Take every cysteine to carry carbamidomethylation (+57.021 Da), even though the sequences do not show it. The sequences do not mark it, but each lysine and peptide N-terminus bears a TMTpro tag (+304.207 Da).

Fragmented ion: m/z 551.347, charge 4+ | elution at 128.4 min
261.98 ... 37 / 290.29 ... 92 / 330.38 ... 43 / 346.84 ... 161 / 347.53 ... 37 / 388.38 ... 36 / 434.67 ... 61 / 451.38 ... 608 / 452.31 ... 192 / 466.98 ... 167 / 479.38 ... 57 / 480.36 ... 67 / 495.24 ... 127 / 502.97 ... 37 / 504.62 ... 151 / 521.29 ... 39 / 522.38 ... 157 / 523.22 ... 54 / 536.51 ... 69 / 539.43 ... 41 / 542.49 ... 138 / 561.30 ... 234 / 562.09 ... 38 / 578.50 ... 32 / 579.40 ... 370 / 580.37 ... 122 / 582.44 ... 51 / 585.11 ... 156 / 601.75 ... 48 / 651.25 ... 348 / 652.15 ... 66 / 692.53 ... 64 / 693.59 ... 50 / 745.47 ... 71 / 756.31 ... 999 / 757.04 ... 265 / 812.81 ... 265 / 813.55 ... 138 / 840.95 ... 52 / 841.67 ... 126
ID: LALTLRPCAPILGAK
P(correct): 0.90
Also possible: none found
Modified residues: only the fixed ones; Chemical formula: C88[13C]14H178N22[15N]4O24S; Matched intensity: 59%; Cleavages seen: 5 of 14; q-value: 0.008; From protein: DNA polymerase delta catalytic subunit (POLD1, P28340); Measured neutral mass: 2201.359 Da; Stretches of unproven order: L1-A9, P10-I11
Ion assignments:
y(3)++	290.29
y(4)++	346.84
y(1)	451.38
y(1) isotope	452.31
y(2)	522.38
y(2) isotope	523.22
y(3)	579.40
y(3) isotope	580.37
b(9)++	651.25
y(4)	692.53
b(11)++	756.31
b(12)++	812.81
b(13)++	840.95

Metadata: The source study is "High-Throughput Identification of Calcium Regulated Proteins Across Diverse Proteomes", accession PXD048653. Material from Homo sapiens was analysed. The sample: strain: HEK293T; material: cell lysate, soluble fraction after heating; treatment: thermal gradient 42-62 °C (PISA); fraction: 2. Digest: trypsin. MS2 spectra: CID, acquired on Orbitrap Eclipse. MS2 resolution: low (0.5 m/z tolerance).